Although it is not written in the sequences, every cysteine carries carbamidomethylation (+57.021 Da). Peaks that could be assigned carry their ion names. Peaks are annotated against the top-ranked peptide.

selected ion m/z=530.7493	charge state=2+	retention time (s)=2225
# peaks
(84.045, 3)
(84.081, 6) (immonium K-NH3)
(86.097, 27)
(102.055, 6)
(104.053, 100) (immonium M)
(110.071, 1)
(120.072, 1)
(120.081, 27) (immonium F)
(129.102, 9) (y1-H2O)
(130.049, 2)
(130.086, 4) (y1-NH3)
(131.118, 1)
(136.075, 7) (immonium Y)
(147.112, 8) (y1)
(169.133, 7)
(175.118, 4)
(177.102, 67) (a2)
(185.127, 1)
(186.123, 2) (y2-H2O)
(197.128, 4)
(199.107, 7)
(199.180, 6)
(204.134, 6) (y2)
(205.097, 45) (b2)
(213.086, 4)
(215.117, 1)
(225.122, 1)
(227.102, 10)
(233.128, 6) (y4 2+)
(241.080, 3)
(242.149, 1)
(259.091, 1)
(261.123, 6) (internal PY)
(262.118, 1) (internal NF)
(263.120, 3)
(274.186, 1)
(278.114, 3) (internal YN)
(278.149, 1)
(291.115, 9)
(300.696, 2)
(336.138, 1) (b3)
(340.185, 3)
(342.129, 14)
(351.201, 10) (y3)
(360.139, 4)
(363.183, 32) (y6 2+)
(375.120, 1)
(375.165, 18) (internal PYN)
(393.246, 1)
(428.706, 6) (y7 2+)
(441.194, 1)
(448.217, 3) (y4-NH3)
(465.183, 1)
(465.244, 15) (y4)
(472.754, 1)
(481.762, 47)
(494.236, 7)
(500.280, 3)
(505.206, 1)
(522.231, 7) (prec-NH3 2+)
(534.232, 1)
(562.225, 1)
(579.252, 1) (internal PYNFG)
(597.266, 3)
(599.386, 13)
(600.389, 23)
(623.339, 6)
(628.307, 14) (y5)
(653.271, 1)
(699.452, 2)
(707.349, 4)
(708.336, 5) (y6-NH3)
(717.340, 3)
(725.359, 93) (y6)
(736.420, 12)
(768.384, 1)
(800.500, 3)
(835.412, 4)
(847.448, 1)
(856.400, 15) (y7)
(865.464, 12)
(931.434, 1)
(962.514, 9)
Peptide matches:
* GFMPYNFGK | 99%
Modified residues: none
Calculated monoisotopic mass: 1059.4848 Da
Mass error: -0.7 ppm
Share of listed intensity explained: 64%
Bonds covered: 7 of 8
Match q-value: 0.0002
Protein's organism: Nezara viridula
Probable second peptide in the scan: VPELTEFVK (2+), giving 197.128 [b2] | 393.246 [y3] | 623.339 [y5] | 736.420 [y6] | 865.464 [y7] | 962.514 [y8]

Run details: Material from Nezara viridula was analysed. Recorded for this sample: material: salivary glands; sex and stage: mature female; extract: soluble protein extract, trypsin digest. Protease for the digest: trypsin. Analysis was carried out on Q Exactive Plus.